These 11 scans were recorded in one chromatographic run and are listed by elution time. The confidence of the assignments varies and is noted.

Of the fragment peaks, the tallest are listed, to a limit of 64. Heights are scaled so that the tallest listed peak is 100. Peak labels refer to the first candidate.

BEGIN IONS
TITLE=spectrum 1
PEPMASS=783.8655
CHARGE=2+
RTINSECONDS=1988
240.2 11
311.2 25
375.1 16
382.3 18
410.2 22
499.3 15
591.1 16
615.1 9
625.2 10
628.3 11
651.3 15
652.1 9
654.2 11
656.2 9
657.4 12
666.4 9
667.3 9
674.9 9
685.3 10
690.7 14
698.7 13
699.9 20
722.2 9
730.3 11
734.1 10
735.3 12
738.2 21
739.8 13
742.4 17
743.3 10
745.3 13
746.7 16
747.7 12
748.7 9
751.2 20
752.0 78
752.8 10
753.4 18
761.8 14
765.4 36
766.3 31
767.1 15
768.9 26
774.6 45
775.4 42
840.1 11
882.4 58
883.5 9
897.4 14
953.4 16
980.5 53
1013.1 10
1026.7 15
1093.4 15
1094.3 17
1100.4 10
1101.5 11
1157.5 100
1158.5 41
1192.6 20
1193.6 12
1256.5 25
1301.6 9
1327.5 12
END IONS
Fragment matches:
y3: 375.1
y5: 591.1
y6: 738.2
y8: 882.4
y9: 953.4
y10: 1100.4
y11: 1157.5
y12: 1256.5
y13: 1327.5
y14²⁺: 699.9
y15²⁺: 735.3
b3: 240.2
b4: 311.2
b5: 410.2
b8: 685.3
b9: 742.4
b13: 1192.6
a5: 382.3
p-H2O²⁺: 774.6
b9 M+1: 743.3
y8 M+1: 883.5
y11 M+1: 1158.5
b13 M+1: 1193.6
Proposed peptide: PAAAVGM(+15.99)AGSFTDAER
Assignment confidence: confident
Runners-up: none found
Observed mass: 1565.716 Da

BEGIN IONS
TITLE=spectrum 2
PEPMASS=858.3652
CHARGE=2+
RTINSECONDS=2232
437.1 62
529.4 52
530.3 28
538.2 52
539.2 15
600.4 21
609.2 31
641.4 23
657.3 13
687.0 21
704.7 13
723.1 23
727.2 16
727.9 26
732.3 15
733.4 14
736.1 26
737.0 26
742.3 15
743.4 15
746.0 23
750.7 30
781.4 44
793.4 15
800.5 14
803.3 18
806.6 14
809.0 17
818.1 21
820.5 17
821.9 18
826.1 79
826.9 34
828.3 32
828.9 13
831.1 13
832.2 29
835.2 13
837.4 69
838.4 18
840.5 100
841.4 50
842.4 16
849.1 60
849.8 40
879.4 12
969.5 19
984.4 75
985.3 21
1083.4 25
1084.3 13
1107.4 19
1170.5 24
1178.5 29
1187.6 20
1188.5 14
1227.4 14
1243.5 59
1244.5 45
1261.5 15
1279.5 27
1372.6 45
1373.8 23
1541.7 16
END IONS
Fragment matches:
y3: 437.1
y4: 538.2
y5: 609.2
y7: 837.4
y8: 984.4
y9: 1083.4
y10: 1243.5
y11: 1372.6
y11²⁺: 687.0
b6: 732.3
b7: 879.4
b9: 1107.4
b10: 1178.5
b11: 1279.5
b11-H2O: 1261.5
p-H2O²⁺: 849.1
y4 M+1: 539.2
y7 M+1: 838.4
y8 M+1: 985.3
y9 M+1: 1084.3
y10 M+1: 1244.5
y11 M+1: 1373.8
Proposed peptide: MIVEC(+57.02)VM(+15.99)NNATC(+57.02)TR(+0.98)
Assignment confidence: tentative
Runners-up: none found
Observed mass: 1714.716 Da

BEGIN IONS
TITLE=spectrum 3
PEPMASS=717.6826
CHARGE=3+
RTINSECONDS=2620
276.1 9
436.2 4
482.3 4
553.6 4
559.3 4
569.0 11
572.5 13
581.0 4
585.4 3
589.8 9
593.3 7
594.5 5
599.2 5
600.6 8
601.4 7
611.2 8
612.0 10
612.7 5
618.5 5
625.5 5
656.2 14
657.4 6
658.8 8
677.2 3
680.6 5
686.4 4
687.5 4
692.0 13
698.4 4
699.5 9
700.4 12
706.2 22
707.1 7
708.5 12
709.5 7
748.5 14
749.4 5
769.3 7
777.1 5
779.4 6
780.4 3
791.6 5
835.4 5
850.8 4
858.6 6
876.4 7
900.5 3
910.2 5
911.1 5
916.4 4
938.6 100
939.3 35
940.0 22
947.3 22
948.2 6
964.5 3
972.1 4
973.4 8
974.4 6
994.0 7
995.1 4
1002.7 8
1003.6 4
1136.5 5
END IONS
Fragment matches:
y2: 276.1
y3: 436.2
y4: 599.2
y5: 656.2
y6: 769.3
y7: 916.4
y8: 973.4
y11²⁺: 658.8
y12²⁺: 708.5
y15²⁺: 876.4
b8: 835.4
b9²⁺: 482.3
b11²⁺: 589.8
b12²⁺: 618.5
b13²⁺: 692.0
b14²⁺: 748.5
b15²⁺: 777.1
b16²⁺: 858.6
b17²⁺: 938.6
y12-H2O²⁺: 699.5
y5 M+1: 657.4
y8 M+1: 974.4
Proposed peptide: SAQLQHAVQSQGFIGYC(+57.02)Q(+0.98)K
Assignment confidence: leaning
Runners-up: none found
Observed mass: 2150.026 Da

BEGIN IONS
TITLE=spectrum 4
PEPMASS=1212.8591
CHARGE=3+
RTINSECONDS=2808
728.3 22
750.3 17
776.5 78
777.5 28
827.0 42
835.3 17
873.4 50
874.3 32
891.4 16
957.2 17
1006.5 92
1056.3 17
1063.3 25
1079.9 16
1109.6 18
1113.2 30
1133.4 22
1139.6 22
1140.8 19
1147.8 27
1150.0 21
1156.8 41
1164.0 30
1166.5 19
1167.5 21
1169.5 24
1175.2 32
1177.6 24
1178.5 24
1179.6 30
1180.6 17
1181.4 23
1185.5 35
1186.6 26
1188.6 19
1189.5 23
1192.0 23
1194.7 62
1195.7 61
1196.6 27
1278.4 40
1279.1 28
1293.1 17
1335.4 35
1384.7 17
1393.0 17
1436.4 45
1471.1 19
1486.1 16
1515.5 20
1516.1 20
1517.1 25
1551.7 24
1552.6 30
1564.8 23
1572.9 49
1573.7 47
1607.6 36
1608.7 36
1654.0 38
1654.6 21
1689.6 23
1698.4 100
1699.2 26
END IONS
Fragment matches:
y7: 776.5
y8: 873.4
y10: 1139.6
y14: 1551.7
y15²⁺: 827.0
y16²⁺: 891.4
y18²⁺: 1006.5
y19²⁺: 1056.3
y23²⁺: 1278.4
y24²⁺: 1335.4
y25²⁺: 1393.0
y26²⁺: 1436.4
y29²⁺: 1654.6
y30²⁺: 1698.4
b20²⁺: 1156.8
b21²⁺: 1185.5
b7-H2O: 835.3
b14-H2O: 1607.6
y27²⁺ or b27²⁺: 1516.1
y7 M+1: 777.5
y8 M+1: 874.3
y10 M+1: 1140.8
b14-H2O M+1: 1608.7
Proposed peptide: QISYNC(+57.02)SDLDQSN(+0.98)VTEETPEGEEHPVADTENK
Assignment confidence: tentative
Runners-up: QISYNC(+57.02)SDLDQ(+0.98)SNVTEETPEGEEHPVADTENK (doubtful); QISYNC(+57.02)SDLDQSNVTEETPEGEEHPVADTENK selected as M+1 (doubtful)
Observed mass: 3635.555 Da

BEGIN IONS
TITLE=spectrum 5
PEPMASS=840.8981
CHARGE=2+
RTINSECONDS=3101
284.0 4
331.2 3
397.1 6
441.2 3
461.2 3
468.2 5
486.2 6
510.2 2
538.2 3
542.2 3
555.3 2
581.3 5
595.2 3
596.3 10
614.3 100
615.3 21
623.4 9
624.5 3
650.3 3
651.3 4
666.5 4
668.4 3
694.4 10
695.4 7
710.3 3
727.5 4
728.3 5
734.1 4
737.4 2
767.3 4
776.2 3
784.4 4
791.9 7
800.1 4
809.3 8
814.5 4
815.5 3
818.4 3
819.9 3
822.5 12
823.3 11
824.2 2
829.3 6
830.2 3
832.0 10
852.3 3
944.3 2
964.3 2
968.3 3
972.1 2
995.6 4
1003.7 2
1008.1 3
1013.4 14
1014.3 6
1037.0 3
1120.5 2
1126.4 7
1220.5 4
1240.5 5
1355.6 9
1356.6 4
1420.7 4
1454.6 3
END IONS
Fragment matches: no ion series assigned
Proposed peptide: no reliable match
Observed mass: 1679.782 Da

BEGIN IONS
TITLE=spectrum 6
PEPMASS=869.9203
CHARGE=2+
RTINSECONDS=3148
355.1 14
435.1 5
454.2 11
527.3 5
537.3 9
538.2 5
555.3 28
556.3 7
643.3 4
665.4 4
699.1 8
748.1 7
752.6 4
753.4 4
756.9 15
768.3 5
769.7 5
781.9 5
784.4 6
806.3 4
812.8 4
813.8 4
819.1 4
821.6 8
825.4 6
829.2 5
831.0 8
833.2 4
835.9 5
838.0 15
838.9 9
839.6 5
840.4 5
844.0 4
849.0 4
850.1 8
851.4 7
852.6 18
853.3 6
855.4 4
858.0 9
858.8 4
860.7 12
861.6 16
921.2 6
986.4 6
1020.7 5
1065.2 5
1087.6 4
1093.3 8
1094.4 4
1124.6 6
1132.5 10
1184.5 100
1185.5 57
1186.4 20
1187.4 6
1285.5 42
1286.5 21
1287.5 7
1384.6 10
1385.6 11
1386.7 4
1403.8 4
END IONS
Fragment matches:
y3: 435.1
y6: 784.4
y8: 986.4
y10: 1184.5
y11: 1285.5
y11²⁺: 643.3
y12: 1384.6
y13²⁺: 756.9
b3: 355.1
b4: 454.2
b5: 555.3
b7: 753.4
b13: 1403.8
y7-H2O: 853.3
b5-H2O: 537.3
b8-NH3: 851.4
b11-NH3: 1124.6
b13-H2O: 1385.6
a5: 527.3
a8: 840.4
p-H2O²⁺: 860.7
b5 M+1: 556.3
y10 M+1: 1185.5
y11 M+1: 1286.5
Proposed peptide: LLQVTPTDSGEYVC(+57.02)R(+0.98)
Assignment confidence: tentative
Runners-up: none found
Observed mass: 1737.826 Da

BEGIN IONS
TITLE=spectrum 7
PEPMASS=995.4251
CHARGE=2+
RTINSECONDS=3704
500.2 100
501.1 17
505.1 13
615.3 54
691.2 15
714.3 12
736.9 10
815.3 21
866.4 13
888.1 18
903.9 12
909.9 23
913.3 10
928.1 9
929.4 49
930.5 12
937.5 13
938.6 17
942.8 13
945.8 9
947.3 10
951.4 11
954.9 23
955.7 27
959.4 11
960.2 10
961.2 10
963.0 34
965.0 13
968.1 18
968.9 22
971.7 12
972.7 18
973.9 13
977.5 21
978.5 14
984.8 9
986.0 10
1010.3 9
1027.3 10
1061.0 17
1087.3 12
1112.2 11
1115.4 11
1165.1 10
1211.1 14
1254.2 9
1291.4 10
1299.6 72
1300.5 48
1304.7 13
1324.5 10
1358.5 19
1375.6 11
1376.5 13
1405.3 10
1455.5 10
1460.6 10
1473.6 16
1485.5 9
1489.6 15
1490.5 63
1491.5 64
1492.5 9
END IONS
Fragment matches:
y4: 500.2
y5: 615.3
y6: 714.3
y7: 815.3
y8: 929.4
y9: 1115.4
y11: 1299.6
b5: 691.2
b12: 1490.5
b11-NH3: 1358.5
y4 M+1: 501.1
y8 M+1: 930.5
y11 M+1: 1300.5
b12 M+1: 1491.5
Proposed peptide: WN(+0.98)DNC(+57.02)PSWNTVDPEVR
Assignment confidence: tentative
Runners-up: WNDN(+0.98)C(+57.02)PSWNTVDPEVR (doubtful)
The fragments leave the site open.
Observed mass: 1988.836 Da

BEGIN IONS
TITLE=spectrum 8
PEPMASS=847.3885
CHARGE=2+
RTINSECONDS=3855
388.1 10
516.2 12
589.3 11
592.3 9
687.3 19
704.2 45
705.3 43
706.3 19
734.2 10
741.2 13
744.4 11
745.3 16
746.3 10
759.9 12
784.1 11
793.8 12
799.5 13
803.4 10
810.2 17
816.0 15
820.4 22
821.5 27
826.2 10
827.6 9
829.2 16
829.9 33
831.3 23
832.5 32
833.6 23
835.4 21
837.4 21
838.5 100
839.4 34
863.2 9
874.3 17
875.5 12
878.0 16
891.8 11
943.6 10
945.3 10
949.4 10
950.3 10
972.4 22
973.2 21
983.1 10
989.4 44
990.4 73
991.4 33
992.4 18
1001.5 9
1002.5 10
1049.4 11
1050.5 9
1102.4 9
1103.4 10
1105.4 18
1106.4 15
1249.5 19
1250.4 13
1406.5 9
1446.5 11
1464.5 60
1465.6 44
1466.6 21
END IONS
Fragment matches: no ion series assigned
Proposed peptide: unidentified
Observed mass: 1692.762 Da

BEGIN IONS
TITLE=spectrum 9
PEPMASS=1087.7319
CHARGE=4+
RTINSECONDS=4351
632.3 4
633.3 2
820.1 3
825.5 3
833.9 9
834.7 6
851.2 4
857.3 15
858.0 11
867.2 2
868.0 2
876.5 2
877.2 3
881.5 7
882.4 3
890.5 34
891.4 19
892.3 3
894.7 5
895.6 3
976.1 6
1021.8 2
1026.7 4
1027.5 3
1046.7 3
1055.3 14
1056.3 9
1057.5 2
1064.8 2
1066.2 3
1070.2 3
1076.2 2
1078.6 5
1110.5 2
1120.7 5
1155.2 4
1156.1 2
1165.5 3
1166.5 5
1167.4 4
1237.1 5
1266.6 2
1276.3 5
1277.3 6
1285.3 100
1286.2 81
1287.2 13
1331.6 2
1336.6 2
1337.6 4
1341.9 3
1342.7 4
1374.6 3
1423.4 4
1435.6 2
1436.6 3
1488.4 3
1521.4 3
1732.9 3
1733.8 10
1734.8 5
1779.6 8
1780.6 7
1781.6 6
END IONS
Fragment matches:
y6: 632.3
y11: 1110.5
y20²⁺: 1055.3
y22²⁺: 1155.2
y24²⁺: 1285.3
y24³⁺: 857.3
y25²⁺: 1341.9
y26²⁺: 1423.4
b15²⁺: 833.9
b16: 1779.6
b16²⁺: 890.5
b20²⁺: 1120.7
b16 M+1: 1780.6
Proposed peptide: MSCM(+15.99)DNKDGSCSVEYIPYEAGTYSLNVTYGGHQVPGSPFK
Assignment confidence: tentative
Runners-up: M(+15.99)SCMDNKDGSCSVEYIPYEAGTYSLNVTYGGHQVPGSPFK (doubtful)
The fragments leave the site open.
Observed mass: 4346.898 Da

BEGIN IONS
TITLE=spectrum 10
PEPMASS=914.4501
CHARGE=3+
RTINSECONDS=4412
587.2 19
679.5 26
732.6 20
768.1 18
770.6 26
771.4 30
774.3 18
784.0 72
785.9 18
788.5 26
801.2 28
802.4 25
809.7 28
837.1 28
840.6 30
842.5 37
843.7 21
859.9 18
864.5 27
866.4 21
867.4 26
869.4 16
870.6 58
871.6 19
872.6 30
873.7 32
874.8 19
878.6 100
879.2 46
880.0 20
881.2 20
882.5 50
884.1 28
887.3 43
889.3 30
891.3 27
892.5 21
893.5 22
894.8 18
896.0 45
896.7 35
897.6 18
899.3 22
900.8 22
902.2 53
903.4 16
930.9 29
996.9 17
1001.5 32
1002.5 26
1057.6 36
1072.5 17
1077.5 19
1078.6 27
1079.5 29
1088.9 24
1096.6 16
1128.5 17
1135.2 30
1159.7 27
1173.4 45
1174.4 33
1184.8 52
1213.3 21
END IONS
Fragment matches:
y8: 788.5
y9: 887.3
y11: 1001.5
y12: 1072.5
b8: 870.6
b22²⁺: 1077.5
y9-H2O: 869.4
b15²⁺ or y8-NH3: 771.4
b8 M+1: 871.6
Proposed peptide: AMLPKSLEQ(+0.98)ADAPTSQAGGVEAQSPGTV
Assignment confidence: tentative
Runners-up: AMLPKSLEQADAPTSQ(+0.98)AGGVEAQSPGTV (doubtful)
The fragments leave the site open.
Observed mass: 2740.328 Da

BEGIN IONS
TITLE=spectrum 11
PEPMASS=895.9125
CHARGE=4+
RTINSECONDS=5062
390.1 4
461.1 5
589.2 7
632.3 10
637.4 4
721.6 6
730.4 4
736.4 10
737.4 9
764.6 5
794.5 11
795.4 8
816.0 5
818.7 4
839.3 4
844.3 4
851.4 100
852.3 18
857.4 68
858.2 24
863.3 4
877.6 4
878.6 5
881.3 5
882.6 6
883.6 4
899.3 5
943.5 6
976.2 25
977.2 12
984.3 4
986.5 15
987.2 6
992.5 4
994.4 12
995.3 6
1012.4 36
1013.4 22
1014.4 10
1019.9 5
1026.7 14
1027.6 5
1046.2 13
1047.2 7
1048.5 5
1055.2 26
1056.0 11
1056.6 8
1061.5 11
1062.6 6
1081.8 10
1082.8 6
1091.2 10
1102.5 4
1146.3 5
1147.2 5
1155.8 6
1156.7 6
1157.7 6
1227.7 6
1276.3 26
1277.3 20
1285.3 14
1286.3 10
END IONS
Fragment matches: no ion series assigned
Proposed peptide: unknown
Observed mass: 3579.621 Da

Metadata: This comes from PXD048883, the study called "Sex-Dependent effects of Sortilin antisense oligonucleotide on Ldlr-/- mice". Organism: Mus musculus. Aortic arches bead-homogenized, digested with the iST kit (30 µg protein); label-free nanoLC-MS/MS on C18 (90 min gradient) with an Orbitrap Fusion Lumos, top-speed CID and ion-trap MS/MS. Recorded for this sample: material: aortic arch; genotype: Ldlr knockout; medium: high-fat diet; time: 15 weeks of treatment; treatment: control antisense oligonucleotide (ASO-CT). The enzyme used for digestion was trypsin. Note that the data were acquired on Orbitrap Fusion Lumos with CID fragmentation. Fragment tolerance: 0.5 m/z.